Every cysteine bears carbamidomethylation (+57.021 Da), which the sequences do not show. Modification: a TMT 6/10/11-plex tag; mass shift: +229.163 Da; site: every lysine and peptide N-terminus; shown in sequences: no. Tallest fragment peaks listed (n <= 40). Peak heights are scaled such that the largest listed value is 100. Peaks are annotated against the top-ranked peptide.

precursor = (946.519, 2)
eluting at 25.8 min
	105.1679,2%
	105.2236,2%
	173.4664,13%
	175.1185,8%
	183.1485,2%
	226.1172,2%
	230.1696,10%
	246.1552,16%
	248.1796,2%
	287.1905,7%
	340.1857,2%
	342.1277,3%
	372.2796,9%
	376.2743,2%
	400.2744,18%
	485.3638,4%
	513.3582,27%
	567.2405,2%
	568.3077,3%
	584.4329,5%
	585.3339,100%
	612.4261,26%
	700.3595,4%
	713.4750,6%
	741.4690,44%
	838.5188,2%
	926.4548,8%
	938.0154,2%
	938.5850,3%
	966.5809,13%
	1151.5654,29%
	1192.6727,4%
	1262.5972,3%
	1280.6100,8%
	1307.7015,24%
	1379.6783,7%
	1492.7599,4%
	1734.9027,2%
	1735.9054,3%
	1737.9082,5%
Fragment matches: 175.12 = y1 +R, 246.16 = y2 +A, 585.33 = y5 +PLE, 700.36 = y6 +D, 926.45 = y8 +PE, 1151.57 = y10 +PQ, 1280.61 = y11 +E, 1379.68 = y12 +V, 1492.76 = y13 +L, 287.19 = b1 +G, 400.27 = b2 +L, 513.36 = b3 +L, 612.43 = b4 +V, 741.47 = b5 +E, 838.52 = b6 +P, 966.58 = b7 +Q, 1192.67 = b9 +PE, 1307.70 = b10 +D, 568.31 = y5-NH3, 1262.60 = y11-H2O, 372.28 = a2, 485.36 = a3, 584.43 = a4, 713.48 = a5, 938.59 = a7, 226.12 = internal-PQ, 340.19 = internal-PLE, 342.13 = internal-PED, 567.24 = internal-PQPED, 230.17 = cleaved tag
Call: GLLVEPQPEDPLEAR
Probability correct: 99%
Monoisotopic mass: 1891.0254 Da; Share of listed intensity explained: 92%; Cleavages seen: 11 of 14; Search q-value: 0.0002; Protein: Histone transcription regulator 3 homolog (CTHT_0035880, G0S723); Precursor neutral mass: 1891.023 Da; Order taken from the database: P8-E9, P11-E13

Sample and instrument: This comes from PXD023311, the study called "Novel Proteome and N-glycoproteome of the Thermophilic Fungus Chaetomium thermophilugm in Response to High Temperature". In terms of species, the sample is from Thermochaetoides thermophila. Sample details: strain: CGMCC 3.17990; material: mycelium; medium: CCM medium; time: 3 days growth; temperature: 30, 50 and 55 °C mixed in one TMT set; fraction: 3. Enzyme used for proteolysis: trypsin. Acquired on Q Exactive Plus with HCD.